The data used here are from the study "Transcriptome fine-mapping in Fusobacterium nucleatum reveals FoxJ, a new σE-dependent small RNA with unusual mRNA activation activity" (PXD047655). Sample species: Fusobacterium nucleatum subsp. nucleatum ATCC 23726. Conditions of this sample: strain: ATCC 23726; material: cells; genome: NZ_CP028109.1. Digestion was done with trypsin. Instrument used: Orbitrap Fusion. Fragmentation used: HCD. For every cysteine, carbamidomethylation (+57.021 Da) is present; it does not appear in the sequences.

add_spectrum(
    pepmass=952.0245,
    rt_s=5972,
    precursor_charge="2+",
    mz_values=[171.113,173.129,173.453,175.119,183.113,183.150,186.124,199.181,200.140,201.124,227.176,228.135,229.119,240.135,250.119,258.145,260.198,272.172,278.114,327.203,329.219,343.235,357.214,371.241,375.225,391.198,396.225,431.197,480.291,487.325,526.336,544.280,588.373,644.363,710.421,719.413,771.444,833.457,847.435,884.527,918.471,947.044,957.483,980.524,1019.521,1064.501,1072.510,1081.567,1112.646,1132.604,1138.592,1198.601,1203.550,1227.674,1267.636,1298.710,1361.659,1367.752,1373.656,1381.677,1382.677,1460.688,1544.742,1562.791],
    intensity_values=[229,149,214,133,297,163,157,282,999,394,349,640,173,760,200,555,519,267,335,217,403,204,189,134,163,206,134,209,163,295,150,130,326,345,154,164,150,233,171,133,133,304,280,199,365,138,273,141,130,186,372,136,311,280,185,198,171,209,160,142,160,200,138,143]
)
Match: KVIGMELITACQAIDLK
Chance of being right: 90%
PTMs: only the fixed ones; Elemental formula: C83H147N21O25S2; Monoisotopic mass: 1902.0318 Da; Error: +1.4 ppm; Share of listed intensity explained: 15%; Bonds covered: 7 of 16; Measured neutral mass: 1902.034 Da; Order not fixed by the main ion series: K1-I3, G4-L7, C11-I14, L16-K17
Assigned peaks: y2 at 260.198; y9 at 1019.521; y11-H2O at 1227.674; y3-H2O at 357.214; y10 at 1132.604; y7 at 847.435; y3 at 375.225; b7 at 771.444; y14 at 1562.791; y8 at 918.471; b8 at 884.527
Further peaks fit a co-eluting peptide: VTGVYNEGTFNMTGGLLK, charge 2, m/z 950.98; its peaks: b2 at 201.124; b3 at 258.145; y5 at 487.325; y6 at 588.373; y7 at 719.413; y8 at 833.457; y9 at 980.524; y10 at 1081.567; y11 at 1138.592; y12 at 1267.636; y13 at 1381.677; y14 at 1544.742